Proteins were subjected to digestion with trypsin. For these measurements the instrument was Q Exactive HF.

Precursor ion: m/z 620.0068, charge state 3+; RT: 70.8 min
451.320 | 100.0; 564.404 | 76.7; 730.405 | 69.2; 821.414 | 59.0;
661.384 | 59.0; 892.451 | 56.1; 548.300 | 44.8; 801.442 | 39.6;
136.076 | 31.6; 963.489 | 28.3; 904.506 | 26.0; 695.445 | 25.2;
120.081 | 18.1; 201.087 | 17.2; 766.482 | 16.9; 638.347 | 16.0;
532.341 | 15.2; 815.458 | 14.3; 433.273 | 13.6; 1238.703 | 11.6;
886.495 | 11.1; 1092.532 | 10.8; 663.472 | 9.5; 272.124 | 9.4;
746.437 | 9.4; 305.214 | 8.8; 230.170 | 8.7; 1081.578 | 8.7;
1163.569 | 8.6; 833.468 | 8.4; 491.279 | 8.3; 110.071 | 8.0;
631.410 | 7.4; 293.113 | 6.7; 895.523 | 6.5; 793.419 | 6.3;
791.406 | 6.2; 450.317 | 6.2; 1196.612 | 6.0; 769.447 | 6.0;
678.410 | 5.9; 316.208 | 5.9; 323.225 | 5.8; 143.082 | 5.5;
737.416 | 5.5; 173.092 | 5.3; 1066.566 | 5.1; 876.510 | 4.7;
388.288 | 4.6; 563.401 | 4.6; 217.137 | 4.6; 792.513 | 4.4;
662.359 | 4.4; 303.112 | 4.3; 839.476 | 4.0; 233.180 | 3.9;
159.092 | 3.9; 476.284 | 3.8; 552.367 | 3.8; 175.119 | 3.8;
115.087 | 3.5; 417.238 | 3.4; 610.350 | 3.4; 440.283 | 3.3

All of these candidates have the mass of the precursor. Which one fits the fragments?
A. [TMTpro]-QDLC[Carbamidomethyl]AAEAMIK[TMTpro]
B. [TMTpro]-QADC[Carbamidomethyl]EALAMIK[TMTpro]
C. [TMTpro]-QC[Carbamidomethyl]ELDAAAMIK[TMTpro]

(A)

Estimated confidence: very strong
Assigned peaks: y1 = 451.320; y2 = 564.404; y3 = 695.445; y4 = 766.482; y5 = 895.523; b1 = 433.273; b2 = 548.300; b3 = 661.384; b4 = 821.414; b5 = 892.451; b6 = 963.489; b7 = 1092.532; b8 = 1163.569; a4 = 793.419; int AA-CO = 115.087; int AA = 143.082; int AE-CO = 173.092; int AE = 201.087; int AAE = 272.124; int C[Carbamidomethyl]AA = 303.112; intact tag = 305.214